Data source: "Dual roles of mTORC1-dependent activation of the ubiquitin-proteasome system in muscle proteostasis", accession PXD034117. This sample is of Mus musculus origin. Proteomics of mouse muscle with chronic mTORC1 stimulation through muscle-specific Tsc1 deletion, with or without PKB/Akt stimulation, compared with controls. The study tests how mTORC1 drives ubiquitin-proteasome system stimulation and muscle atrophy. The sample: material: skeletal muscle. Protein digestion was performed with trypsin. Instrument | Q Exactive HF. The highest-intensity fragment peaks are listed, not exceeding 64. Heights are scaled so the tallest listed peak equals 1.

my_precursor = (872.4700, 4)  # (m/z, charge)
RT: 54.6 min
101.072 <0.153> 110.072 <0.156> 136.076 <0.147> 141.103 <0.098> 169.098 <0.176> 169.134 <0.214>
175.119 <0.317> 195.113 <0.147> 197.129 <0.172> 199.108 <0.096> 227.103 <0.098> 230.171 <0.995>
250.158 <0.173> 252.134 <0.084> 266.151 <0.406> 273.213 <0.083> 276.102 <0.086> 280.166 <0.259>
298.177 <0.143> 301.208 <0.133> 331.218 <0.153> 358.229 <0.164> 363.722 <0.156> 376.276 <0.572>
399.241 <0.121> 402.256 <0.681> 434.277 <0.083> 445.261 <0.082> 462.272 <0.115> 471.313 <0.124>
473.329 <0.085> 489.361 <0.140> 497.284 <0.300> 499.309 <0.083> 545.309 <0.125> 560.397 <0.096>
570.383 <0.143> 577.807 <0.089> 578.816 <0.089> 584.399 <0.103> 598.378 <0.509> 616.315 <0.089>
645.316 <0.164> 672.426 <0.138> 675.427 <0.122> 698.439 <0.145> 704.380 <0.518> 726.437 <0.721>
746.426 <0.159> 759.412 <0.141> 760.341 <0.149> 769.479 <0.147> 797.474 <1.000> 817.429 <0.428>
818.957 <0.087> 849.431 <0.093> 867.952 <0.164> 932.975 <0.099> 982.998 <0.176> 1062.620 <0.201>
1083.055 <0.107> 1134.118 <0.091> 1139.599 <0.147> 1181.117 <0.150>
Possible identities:
  [+229.1629]-TAPVQAPPAPVTVTETPEPAM[+15.9949]PSGVYRPPGAR (90%)
Modified residues: a TMT 6/10/11-plex tag on the N-terminus and oxidation on M21
Theoretical neutral mass: 3485.8180 Da
Explained intensity: 57%
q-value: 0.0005
Protein: Protein CDV3 (Cdv3, Q4VAA2)
Organism: Mus musculus
Neutral mass: 3485.851 Da
Order not shown by the fragments: P7-A9, P10-T16, P17-M21, P22-R27, P28-A31
Fragment annotation: 175.119 y1+ +R, 497.284 y5+, 578.816 y11++, 849.431 y16++, 331.218 b1+ +[+229.1629]-T, 402.256 b2+ +A, 499.309 b3+ +P, 598.378 b4+ +V, 726.437 b5+ +Q, 797.474 b6+ +A, 1062.620 b9+ +PPA, 1139.599 y11-NH3+, 817.429 y16-CH4SO++, 471.313 a3+, 570.383 a4+, 698.439 a5+, 769.479 a6+, 252.134 internal-PPG, 266.151 internal-APP, 280.166 internal-PVT-H2O, 298.177 internal-PVT, 462.272 internal-PPAPV, 101.072 imm(Q), 136.076 imm(Y), 230.171 whole tag